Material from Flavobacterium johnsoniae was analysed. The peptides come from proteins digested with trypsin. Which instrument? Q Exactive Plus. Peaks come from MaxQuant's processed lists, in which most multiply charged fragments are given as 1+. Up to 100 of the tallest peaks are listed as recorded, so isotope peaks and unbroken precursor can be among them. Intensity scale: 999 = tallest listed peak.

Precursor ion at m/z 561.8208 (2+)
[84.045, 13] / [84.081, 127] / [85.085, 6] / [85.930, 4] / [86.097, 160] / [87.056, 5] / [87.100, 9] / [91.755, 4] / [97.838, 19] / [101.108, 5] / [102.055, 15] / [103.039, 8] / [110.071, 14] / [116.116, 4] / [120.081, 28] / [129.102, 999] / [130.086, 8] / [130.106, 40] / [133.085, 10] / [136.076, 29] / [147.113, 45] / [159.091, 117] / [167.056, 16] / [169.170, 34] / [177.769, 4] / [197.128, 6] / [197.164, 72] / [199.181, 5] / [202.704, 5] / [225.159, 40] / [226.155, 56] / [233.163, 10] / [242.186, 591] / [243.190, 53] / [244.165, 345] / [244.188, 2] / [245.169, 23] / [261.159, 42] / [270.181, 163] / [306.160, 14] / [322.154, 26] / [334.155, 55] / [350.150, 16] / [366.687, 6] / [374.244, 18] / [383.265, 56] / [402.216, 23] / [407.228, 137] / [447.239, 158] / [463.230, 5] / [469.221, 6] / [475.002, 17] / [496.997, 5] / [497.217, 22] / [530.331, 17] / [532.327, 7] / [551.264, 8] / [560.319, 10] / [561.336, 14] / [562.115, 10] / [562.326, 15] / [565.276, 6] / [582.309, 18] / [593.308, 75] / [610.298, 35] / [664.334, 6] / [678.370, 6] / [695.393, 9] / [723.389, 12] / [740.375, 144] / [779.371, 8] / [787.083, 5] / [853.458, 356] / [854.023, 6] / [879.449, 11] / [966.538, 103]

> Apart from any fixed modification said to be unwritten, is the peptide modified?
Yes, the following: carbamidomethylation on the N-terminus.

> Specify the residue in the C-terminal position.
Residue: lysine (K).

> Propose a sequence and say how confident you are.
[+57.0215]-VLLFWYPK - 0.85; another sequence or form - 0.15

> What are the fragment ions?
147.113 -> y1+; 244.165 -> y2+; 407.228 -> y3+; 593.308 -> y4+; 740.375 -> y5+; 853.458 -> y6+; 966.538 -> y7+; 270.181 -> b2+; 383.265 -> b3+; 530.331 -> b4+; 130.086 -> y1-NH3+; 226.155 -> y2-H2O+; 129.102 -> a1+; 242.186 -> a2+; 233.163 -> internal LF-CO; 261.159 -> internal LF; 306.160 -> internal FW-CO; 322.154 -> internal WY-CO; 334.155 -> internal FW; 350.150 -> internal WY; 374.244 -> internal LLF; 447.239 -> internal LFW; 497.217 -> internal FWY; 560.319 -> internal LLFW; 610.298 -> internal LFWY; 84.081 -> immonium K-NH3; 86.097 -> immonium L/I; 101.108 -> immonium K; 120.081 -> immonium F; 136.076 -> immonium Y; 159.091 -> immonium W; 85.085 -> immonium K-NH3 M+1; 87.100 -> immonium L/I M+1; 130.106 -> a1+ M+1; 243.190 -> a2+ M+1; 245.169 -> y2+ M+1

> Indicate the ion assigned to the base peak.
The signal at m/z 129.102 is annotated a1+: the first residue (V), charge 1+, minus CO.

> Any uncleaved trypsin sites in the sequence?
The peptide contains none.

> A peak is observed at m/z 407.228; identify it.
Peak at m/z 407.228, assigned y3+: the last 3 residues (YPK), charge 1+.

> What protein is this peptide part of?
Thioredoxin peroxidase (SAMN05444388_106147, A0A1M5Q1A2), residues 38 to 45 (not unique: other genes encoding it, 1).